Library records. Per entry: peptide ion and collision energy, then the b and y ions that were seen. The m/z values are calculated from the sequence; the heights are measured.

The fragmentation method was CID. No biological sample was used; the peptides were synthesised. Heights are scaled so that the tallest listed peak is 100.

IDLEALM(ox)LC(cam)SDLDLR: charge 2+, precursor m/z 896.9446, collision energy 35
288.203 21 y_2
342.202 3 b_3
403.230 18 y_3
471.245 7 b_4
496.247 1 y_8++
516.314 12 y_4
542.282 21 b_5
626.307 2 y_10++
631.341 22 y_5
655.366 20 b_6
661.826 2 y_11++
718.373 58 y_6
726.347 7 y_12++
782.889 27 y_13++
802.401 48 b_7
840.403 3 y_14++
878.404 100 y_7
915.486 26 b_8
991.488 93 y_8
1075.516 29 b_9
1138.523 98 y_9
1162.548 8 b_10
1251.607 54 y_10
1277.575 16 b_11
1322.644 42 y_11
1390.659 24 b_12
1451.687 7 y_12
1505.686 22 b_13
1564.771 1 y_13
1618.770 14 b_14
1679.798 1 y_14

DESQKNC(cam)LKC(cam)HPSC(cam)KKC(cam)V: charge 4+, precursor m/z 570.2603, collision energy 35
178.774 1 y_4+++
232.117 1 y_5+++
245.077 9 b_2
261.128 1 y_6+++
278.117 6 y_2
293.479 1 y_7+++
332.109 1 b_3
339.165 1 y_8+++
347.672 1 y_5++
391.188 2 y_6++
406.212 3 y_3
421.853 2 b_10+++
431.672 3 b_7++
435.207 1 y_10+++
439.715 77 y_7++
460.167 1 b_4
467.540 2 b_11+++
472.902 3 y_11+++
499.891 1 b_12+++
508.244 7 y_8++
526.245 9 y_12+++
528.901 6 b_13+++
534.307 6 y_4
552.261 9 b_9++
588.260 9 y_9++
588.262 9 b_5
606.958 16 y_14+++
624.943 4 b_15+++
632.276 2 b_10++
649.644 10 y_15+++
652.307 11 y_10++
667.641 19 b_16+++
694.337 9 y_5
700.806 100 b_11++
702.305 11 b_6
708.849 3 y_11++
721.669 8 y_17+++
749.332 1 b_12++
781.370 10 y_6
788.864 2 y_12++
792.848 2 b_13++
845.886 6 y_13++
862.336 1 b_7
878.422 8 y_7
973.963 1 y_15++
975.420 1 b_8
1015.481 1 y_8
1103.515 1 b_9
1263.546 1 b_10

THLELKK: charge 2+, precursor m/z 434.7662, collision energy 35
147.113 18 y_1
239.114 68 b_2
241.124 1 b_4++
259.171 1 y_4++
275.208 3 y_2
297.666 1 b_5++
315.713 1 y_5++
352.198 21 b_3
361.713 2 b_6++
384.242 40 y_6++
388.292 18 y_3
481.241 27 b_4
517.334 21 y_4
594.325 38 b_5
630.419 100 y_5
722.420 32 b_6
767.477 1 y_6